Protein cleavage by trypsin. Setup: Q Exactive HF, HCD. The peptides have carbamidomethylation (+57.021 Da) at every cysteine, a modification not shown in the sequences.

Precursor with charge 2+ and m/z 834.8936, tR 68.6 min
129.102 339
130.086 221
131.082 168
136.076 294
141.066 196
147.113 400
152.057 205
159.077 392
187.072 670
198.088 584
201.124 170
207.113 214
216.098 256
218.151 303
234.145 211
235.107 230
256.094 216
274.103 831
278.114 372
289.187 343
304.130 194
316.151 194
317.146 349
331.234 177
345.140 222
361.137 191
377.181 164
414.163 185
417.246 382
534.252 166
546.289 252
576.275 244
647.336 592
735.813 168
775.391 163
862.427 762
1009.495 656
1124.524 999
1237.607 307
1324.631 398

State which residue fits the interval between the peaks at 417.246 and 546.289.
The residue mass of glutamate (E) is 129.043, which matches the gap of 129.043.

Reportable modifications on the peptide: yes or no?
None.

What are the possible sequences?
1. ASGESLDFSQTEQAAK (prob. 99%)

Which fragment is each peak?
129.10 [y1-H2O], 130.09 [y1-NH3], 131.08 [a2], 141.07 [b2-H2O], 147.11 [y1], 159.08 [b2], 187.07 [int(GE)], 198.09 [b3-H2O], 201.12 [y2-NH3], 207.11 [int(FS-CO)], 216.10 [b3], 218.15 [y2], 235.11 [int(FS)], 256.09 [int(SGE-H2O)], 274.10 [int(SGE)], 289.19 [y3], 316.15 [int(SLD)], 317.15 [a4], 345.14 [b4], 361.14 [int(SGES)], 414.16 [b5-H2O], 417.25 [y4], 546.29 [y5], 647.34 [y6], 775.39 [y7], 862.43 [y8], 1009.50 [y9], 1124.52 [y10], 1237.61 [y11], 1324.63 [y12]

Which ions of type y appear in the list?
y1, y2, y3, y4, y5, y6, y7, y8, y9, y10, y11 and y12.